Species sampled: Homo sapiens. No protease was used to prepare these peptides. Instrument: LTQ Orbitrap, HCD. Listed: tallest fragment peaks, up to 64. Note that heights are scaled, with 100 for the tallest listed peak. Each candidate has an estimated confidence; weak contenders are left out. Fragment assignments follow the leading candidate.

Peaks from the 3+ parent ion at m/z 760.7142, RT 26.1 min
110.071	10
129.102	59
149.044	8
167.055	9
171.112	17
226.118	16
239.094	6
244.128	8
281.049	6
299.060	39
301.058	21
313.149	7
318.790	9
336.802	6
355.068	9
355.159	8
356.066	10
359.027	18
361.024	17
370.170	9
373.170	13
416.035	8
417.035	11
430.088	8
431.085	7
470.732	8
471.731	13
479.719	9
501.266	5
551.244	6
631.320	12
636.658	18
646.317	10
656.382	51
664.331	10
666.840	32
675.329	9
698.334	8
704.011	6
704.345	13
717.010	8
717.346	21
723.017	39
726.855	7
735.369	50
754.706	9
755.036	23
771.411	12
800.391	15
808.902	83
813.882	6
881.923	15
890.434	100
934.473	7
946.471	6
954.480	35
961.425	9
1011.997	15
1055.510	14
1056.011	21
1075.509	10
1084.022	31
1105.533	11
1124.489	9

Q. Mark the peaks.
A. y7 (656.382); y8 +D (771.411); y9 +Y (934.473); y11 +GN (1105.533); y12 2+ +R (631.320); y13 2+ +A (666.840); y14 2+ +H (735.369); y15 2+ +F (808.902); y16 2+ +Y (890.434); y17 2+ +K (954.480); y18 2+ +D (1011.997); y19 2+ +S (1055.510); y19 3+ (704.011); y20 2+ +G (1084.022); y20 3+ (723.017); b2 +IG (171.112); b4 +SD (373.170); b5 +K (501.266); b6 +Y (664.331); y14-NH3 2+ (726.855); y15-NH3 2+ (800.391); y16-NH3 2+ (881.923); y20-NH3 2+ (1075.509); b4-H2O (355.159); b6-H2O (646.317); parent-H2O 3+ (754.706); parent-NH3 3+ (755.036); int(DK) (244.128); Imm-H (110.071); y19 3+ isotope (704.345); y19 2+ isotope (1056.011)

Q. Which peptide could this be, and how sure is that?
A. IGSDKYFHARGNYDAAKRGPG (confidence 99%)